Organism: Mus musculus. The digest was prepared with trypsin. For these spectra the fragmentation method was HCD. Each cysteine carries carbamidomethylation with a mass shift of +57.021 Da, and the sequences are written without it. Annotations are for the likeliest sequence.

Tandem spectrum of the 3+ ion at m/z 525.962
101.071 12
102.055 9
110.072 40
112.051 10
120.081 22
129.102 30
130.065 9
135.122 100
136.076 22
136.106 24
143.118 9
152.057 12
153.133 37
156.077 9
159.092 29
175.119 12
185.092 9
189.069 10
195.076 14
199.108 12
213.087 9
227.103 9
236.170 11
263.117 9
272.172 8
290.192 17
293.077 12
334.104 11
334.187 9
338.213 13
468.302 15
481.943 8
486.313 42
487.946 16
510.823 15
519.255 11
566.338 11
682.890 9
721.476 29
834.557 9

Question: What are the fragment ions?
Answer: 135.122 -> y1-H2O | 486.313 -> y4 | 110.072 -> Imm-H | 153.133 -> y1 | 721.476 -> y6 | 159.092 -> Imm-W | 136.106 -> y1-NH3 | 290.192 -> y2 | 487.946 -> y12+++ | 468.302 -> y4-H2O | 510.823 -> y8++ | 195.076 -> b2-NH3 | 101.071 -> Imm-Q | 566.338 -> y9-NH3++ | 834.557 -> y7 | 682.890 -> y11++ | 334.187 -> int. PVH

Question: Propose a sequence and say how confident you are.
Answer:
1) NPDTQWITK[Label:13C(6)]PVHK[Label:13C(6)] - almost certain